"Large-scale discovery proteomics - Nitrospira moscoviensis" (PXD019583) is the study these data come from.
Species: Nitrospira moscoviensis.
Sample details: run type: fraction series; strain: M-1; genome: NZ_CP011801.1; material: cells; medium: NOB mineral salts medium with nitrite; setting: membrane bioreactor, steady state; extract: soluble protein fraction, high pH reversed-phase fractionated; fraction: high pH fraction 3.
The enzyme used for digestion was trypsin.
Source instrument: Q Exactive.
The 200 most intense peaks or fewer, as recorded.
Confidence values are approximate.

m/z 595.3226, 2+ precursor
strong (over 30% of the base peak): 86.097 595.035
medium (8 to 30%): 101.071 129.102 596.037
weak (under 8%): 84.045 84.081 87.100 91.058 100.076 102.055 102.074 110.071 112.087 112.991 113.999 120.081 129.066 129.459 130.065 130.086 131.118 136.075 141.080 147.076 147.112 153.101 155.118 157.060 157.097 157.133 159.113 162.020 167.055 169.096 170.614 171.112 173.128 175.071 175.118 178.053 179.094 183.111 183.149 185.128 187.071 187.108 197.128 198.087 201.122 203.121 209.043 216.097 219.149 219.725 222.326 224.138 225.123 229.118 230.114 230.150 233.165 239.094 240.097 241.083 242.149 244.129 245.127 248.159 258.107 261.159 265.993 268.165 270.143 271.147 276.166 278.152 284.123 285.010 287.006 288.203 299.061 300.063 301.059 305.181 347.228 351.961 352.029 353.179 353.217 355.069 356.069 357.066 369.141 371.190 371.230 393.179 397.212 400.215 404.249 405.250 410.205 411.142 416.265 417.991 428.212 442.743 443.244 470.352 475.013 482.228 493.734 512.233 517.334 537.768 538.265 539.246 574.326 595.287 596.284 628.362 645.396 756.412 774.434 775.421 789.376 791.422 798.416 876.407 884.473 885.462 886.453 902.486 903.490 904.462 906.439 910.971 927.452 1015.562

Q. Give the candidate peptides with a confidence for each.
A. SSIQEQLGVTK [confident]

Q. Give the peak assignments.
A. 86.097 imm. L/I, 101.071 imm. Q, 129.102 y1-H2O, 248.159 y2, 774.434 y7, 885.462 y8-NH3, 404.249 y4, 147.112 y1, 84.081 imm. K-NH3, 242.149 int. IQ, 270.143 b3-H2O, 517.334 y5, 175.071 b2, 173.128 int. SI-CO, 84.045 imm. E-H2O, 147.076 a2, 902.486 y8, 258.107 int. QE, 201.122 int. SI, 442.743 y8-H2O++, 130.086 y1-NH3, 645.396 y6, 87.100 imm. L/I 13C, 628.362 y6-NH3, 903.490 y8 13C, 230.150 y2-H2O, 102.055 imm. E, 240.097 int. QE-H2O, 157.097 int. GV, 347.228 y3, 443.244 y8-H2O++ 13C, 884.473 y8-H2O, 428.212 int. EQLG, 230.114 int. QE-CO, 405.250 y4 13C, 353.179 int. IQE-H2O, 183.111 int. SI-H2O, 371.190 int. IQE, 271.147 b3-H2O 13C, 171.112 int. LG, 371.230 int. LGVT, 157.060 b2-H2O, 102.074 imm. Q 13C

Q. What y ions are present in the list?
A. y1, y2, y3, y4, y5, y6, y7 and y8.

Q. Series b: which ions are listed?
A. b2.

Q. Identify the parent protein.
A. UDP-N-acetylglucosamine 2-epimerase-like protein (NITMOv2_3399, A0A0K2GFR0), residues 186 to 196.